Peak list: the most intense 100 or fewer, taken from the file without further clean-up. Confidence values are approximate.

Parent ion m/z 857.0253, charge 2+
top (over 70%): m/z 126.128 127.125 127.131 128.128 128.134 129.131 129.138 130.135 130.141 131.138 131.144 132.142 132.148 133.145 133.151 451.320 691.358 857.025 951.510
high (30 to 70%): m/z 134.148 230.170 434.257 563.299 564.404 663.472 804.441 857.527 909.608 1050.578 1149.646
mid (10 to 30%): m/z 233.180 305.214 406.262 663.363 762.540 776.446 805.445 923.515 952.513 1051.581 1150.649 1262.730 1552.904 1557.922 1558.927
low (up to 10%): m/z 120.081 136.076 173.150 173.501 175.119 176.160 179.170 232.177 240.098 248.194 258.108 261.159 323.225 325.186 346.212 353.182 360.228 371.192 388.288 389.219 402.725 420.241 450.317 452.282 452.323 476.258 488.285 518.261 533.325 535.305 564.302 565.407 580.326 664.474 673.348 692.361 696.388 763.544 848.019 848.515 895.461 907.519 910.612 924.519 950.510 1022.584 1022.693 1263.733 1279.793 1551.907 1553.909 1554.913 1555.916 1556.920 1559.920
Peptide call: [+304.2071]-EEQIFVVIK[+304.2071]
ID confidence: near certain
PTMs: a TMTpro tag on the N-terminus and a TMTpro tag on K9
Chemical formula: C68[13C]14H135N13[15N]4O21
Calculated mass: 1712.0370 Da
Bonds covered: 8 of 8
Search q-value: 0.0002
Protein's organism: Rattus norvegicus
Residues whose order the peaks leave open: none
Fragment ions: y_1 (451.320); y_2 (564.404); y_3 (663.472); y_4 (762.540); y_5 (909.608); y_6 (1022.693); y_8 (1279.793); b_1 (434.257); b_2 (563.299); b_3 (691.358); b_4 (804.441); b_5 (951.510); b_6 (1050.578); b_7 (1149.646); b_8 (1262.730); b_3-H2O (673.348); a_1 (406.262); a_2 (535.305); a_3 (663.363); a_4 (776.446); a_5 (923.515); a_6 (1022.584); p-H2O^2 (848.019); p^2 (857.025); EQ-H2O internal (240.098); EQ internal (258.108); IF internal (261.159); FVV internal (346.212); EQI-H2O internal (353.182); IFV internal (360.228); EQI internal (371.192); QIF internal (389.219); QIFV internal (488.285); EQIF internal (518.261); Imm-F (120.081); intact tag (305.214); tag reporter (126.128); tag reporter (127.125); tag reporter (127.131); tag reporter (128.128); tag reporter (128.134); tag reporter (129.131); tag reporter (129.138); tag reporter (130.135); tag reporter (130.141); tag reporter (131.138); tag reporter (131.144); tag reporter (132.142); tag reporter (132.148); tag reporter (133.145); tag reporter (133.151); tag reporter (134.148); y_1 iso1 (452.323); b_2 iso1 (564.302); y_2 iso1 (565.407); y_3 iso1 (664.474); b_3 iso1 (692.361); y_4 iso1 (763.544); b_4 iso1 (805.445); p-H2O^2 iso1 (848.515); p^2 iso1 (857.527); y_5 iso1 (910.612); a_5 iso1 (924.519); b_5 iso1 (952.513); b_6 iso1 (1051.581); b_7 iso1 (1150.649); b_8 iso1 (1263.733)

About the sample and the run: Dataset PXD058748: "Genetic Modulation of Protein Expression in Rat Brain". The sample was prepared from Rattus norvegicus. Experimental condition: material: whole brain. Digestion enzyme: trypsin. Instrument used: Orbitrap Fusion. Fragmentation used: HCD.